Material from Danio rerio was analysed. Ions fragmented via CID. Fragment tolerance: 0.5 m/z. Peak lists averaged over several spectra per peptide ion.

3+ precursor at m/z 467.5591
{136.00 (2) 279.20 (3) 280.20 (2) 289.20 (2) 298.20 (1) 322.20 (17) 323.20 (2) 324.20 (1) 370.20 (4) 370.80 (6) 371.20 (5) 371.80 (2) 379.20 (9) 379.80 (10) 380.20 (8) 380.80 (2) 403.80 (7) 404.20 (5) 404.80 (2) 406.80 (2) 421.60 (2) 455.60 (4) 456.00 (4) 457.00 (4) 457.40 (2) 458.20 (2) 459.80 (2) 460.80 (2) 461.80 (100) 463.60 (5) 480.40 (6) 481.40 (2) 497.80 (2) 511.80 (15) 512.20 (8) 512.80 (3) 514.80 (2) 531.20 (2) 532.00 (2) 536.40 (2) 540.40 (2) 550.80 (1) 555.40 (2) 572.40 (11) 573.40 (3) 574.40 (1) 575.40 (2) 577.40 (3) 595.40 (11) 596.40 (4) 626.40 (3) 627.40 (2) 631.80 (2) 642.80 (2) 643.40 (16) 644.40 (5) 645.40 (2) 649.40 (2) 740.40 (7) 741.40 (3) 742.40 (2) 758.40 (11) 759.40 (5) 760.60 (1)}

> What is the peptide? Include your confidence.
C[Carbamidomethyl]ILNAAYDTGFR, 99%

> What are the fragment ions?
| m/z | ion |
|---|---|
| 322.20 | y2 or b6^2 |
| 379.20 | y3 |
| 379.80 | y6^2 |
| 403.80 | b7^2 |
| 480.40 | y4 |
| 481.40 | y4 13C |
| 511.80 | b9^2 |
| 572.40 | b5 |
| 573.40 | b5 13C |
| 577.40 | y5-H2O |
| 595.40 | y5 |
| 596.40 | y5 13C |
| 626.40 | b6-NH3 |
| 643.40 | b6 |
| 644.40 | b6 13C |
| 740.40 | y6-H2O |
| 758.40 | y6 |
| 759.40 | y6 13C |